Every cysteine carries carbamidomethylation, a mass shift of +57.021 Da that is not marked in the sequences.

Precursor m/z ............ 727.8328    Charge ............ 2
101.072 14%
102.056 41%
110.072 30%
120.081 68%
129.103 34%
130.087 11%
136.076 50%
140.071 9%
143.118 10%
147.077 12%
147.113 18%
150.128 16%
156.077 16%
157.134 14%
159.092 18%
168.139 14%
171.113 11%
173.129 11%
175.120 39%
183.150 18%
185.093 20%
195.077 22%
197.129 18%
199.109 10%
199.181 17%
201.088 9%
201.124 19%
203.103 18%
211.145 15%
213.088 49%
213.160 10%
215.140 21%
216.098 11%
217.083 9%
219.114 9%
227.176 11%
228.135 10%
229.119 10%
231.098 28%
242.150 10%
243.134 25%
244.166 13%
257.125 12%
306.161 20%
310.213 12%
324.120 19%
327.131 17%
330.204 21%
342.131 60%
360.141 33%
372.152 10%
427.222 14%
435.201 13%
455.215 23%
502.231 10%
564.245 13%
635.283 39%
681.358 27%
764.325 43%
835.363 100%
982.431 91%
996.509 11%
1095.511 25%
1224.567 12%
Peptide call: ETELFAEAEEMR
Assignment confidence: confident
Also possible: none
Mods: none | Molecular formula: C61H95N15O24S | Error: +7.9 ppm | Bonds covered: 10 of 11 | Protein match: Myosin-10 (MYH10, P35580) | Protein's organism: Homo sapiens | Measured neutral mass: 1453.651 Da | Termini: one end was not made by the enzyme
Labelled peaks:
835.363: y7
982.431: y8
120.081: F immonium
342.131: b3-H2O
213.088: b2-H2O
764.325: y6
102.056: a1
175.120: y1
635.283: y5
360.141: b3
231.098: b2
243.134: int EL
1095.511: y9
455.215: b4-H2O
215.140: int EL-CO
306.161: y2
203.103: a2
435.201: y3
564.245: y4
1224.567: y10
201.088: int AE
219.114: int FA

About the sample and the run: The analysed material came from Homo sapiens. Recorded for this sample: strain: SK-MEL-103; material: cells; treatment: bait: FLAG-S-NRAS Q61R; extract: tandem affinity purification (anti-FLAG then S-protein). Digestion protease: trypsin. Instrument and fragmentation method: Q Exactive, HCD.